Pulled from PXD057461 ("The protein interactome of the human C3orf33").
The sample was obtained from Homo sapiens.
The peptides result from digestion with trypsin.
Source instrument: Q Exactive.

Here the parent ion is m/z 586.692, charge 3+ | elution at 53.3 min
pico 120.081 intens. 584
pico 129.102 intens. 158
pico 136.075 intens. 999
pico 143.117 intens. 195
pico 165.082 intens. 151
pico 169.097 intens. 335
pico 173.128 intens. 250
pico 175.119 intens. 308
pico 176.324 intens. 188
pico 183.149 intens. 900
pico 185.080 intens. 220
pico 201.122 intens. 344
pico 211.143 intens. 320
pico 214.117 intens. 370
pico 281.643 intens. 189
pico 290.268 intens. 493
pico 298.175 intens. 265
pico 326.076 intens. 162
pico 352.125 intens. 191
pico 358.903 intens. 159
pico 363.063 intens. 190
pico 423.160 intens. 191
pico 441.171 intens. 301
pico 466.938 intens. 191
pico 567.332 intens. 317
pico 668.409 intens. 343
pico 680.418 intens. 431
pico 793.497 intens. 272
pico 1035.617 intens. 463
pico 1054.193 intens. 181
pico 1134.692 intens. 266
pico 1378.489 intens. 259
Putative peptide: VNPLSLVEIILH(+57.02)VVR
Estimated confidence: fair, 70%
Runners-up: anything else (speculative, 30%)
Neutral mass: 1757.054 Da
Peak identities: 175.119: y1+, 214.117: b2+, 298.175: internal PLS, 567.332: y4+, 680.418: y5+, 793.497: y6+, 1035.617: y8+, 1134.692: y9+